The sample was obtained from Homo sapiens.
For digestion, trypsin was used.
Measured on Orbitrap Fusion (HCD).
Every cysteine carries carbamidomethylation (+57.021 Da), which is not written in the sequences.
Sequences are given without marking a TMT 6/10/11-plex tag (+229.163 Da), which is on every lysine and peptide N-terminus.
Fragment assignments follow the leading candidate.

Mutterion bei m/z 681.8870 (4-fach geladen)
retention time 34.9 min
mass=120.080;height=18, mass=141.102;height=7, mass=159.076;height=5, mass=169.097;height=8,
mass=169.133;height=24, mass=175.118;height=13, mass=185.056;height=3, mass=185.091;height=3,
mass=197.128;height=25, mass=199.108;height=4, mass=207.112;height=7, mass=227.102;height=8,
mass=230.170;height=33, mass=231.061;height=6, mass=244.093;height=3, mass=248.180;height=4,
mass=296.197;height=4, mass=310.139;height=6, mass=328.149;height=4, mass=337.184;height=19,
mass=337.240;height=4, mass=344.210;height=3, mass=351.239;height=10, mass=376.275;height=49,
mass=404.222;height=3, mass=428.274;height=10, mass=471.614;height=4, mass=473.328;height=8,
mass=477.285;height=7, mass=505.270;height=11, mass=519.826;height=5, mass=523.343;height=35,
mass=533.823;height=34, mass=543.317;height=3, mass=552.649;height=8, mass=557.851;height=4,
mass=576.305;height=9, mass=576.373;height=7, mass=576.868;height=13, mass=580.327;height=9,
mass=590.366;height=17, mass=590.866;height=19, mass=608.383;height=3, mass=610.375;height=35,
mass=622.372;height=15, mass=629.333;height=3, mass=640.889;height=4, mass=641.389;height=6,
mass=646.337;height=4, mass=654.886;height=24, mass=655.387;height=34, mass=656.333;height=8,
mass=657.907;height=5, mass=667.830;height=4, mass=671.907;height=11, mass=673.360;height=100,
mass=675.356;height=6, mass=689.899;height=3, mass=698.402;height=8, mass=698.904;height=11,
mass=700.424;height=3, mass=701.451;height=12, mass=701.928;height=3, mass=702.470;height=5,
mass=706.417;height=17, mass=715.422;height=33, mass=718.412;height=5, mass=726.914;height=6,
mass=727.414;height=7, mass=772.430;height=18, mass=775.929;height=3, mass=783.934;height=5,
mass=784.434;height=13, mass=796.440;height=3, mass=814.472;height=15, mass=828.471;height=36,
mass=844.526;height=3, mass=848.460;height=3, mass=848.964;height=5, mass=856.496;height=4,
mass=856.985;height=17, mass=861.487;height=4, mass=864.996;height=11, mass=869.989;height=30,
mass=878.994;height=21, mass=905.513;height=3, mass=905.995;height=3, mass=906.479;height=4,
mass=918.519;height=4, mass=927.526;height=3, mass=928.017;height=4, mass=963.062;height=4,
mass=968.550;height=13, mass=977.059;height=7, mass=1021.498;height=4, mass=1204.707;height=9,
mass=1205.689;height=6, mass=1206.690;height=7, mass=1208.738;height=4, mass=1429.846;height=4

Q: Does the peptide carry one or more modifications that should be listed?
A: No reportable modification.

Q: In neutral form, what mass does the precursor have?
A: 2723.519 Da. Working: subtract the proton mass 1.00728 from the m/z, then multiply by 4.

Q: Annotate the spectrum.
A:
175.118	y1
230.170	cleaved tag
296.197	int(PVV)
310.139	int(PET-H2O)
328.149	int(PET)
337.184	y6^2
404.222	y3
428.274	b3-NH3^2
477.285	b8^3
505.270	y4
552.649	b10^3
557.851	b5^2
576.305	y5
622.372	b6^2
656.333	y6-NH3
671.907	b7^2
673.360	y6
706.417	b8-H2O^2
715.422	b8^2
772.430	y7
828.471	b10^2
869.989	b11-H2O^2
878.994	b11^2
918.519	b12-H2O^2
927.526	b12^2
968.550	y9
977.059	b13^2
1429.846	b8

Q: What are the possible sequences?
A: RKELEEVSPETPVVPATTQR - 99%

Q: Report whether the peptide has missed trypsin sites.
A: 2, C-terminal to R1 and K2.